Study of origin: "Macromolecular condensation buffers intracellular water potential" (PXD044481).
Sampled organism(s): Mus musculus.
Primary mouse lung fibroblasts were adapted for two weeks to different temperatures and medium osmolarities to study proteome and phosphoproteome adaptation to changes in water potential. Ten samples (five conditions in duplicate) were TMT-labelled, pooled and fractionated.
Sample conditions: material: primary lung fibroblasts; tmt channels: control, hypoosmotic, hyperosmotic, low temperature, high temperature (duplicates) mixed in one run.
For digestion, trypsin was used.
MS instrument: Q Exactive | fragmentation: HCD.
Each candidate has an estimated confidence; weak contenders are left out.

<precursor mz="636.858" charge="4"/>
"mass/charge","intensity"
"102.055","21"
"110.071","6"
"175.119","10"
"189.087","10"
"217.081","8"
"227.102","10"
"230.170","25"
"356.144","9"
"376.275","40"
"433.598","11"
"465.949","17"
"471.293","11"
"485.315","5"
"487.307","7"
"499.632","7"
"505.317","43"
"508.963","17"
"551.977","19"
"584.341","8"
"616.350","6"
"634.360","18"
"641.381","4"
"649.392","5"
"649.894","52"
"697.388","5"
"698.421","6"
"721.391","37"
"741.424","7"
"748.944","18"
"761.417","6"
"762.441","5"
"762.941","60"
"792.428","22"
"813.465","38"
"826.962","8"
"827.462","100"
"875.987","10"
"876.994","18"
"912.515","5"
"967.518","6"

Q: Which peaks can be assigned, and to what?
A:
b10++ 827.462
b9++ 762.941
b7++ 649.894
y2 505.317
y1 376.275
y4 721.391
tag ion 230.170
y5 792.428
Imm-E 102.055
b10+++ 551.977
b11++ 876.994
y3 634.360
b9+++ 508.963
b8+++ 465.949
b7+++ 433.598
int. PE 227.102
int. SE-CO 189.087
int. EPE 356.144
int. SE 217.081
y2-H2O 487.307
y3-H2O 616.350
b8++ 698.421
b4++ 485.315
b12++ 912.515
b7-NH3++ 641.381

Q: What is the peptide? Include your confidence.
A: (tmt)-K(tmt)RPEVTEPEEVASEEK(tmt)
Conf.: almost certain, 99%
Other candidates: none in contention

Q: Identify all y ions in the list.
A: y1, y2, y3, y4 and y5.

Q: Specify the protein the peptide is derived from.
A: Monocarboxylate transporter 4 (Slc16a3, P57787), residues 418 to 433.

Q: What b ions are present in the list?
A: b4, b7, b8, b9, b10, b11 and b12.

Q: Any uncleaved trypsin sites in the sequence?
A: 1 found, after K1.